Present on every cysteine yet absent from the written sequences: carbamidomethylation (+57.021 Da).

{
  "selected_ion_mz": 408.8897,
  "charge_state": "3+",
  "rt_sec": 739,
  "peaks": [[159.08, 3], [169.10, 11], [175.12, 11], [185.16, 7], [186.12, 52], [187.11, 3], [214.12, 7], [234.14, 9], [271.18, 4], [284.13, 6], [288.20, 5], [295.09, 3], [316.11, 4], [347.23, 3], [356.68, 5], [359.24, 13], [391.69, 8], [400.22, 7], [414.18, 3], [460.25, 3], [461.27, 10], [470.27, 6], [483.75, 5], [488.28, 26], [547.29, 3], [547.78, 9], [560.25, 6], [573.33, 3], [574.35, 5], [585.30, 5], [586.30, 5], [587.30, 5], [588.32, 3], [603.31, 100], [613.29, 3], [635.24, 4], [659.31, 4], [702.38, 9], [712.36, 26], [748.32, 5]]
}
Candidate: LQQEHELISK
Match probability: 60%
Next best: none
Neutral mass: 1223.647 Da
Explained peaks:
mz,ion
234.14,y(2)
347.23,y(3)
483.75,y(8)-NH3^2
547.29,y(9)-H2O^2
547.78,y(9)-NH3^2
748.32,b(6)-NH3

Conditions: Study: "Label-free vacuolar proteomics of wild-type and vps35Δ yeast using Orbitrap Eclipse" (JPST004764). Organism of origin: Saccharomyces cerevisiae. Recorded for this sample: strain: BY4741; material: isolated vacuoles; genotype: vps35 deletion; time: stationary phase. Protease used: trypsin. Instrument used: Orbitrap Eclipse. Fragmentation used: HCD.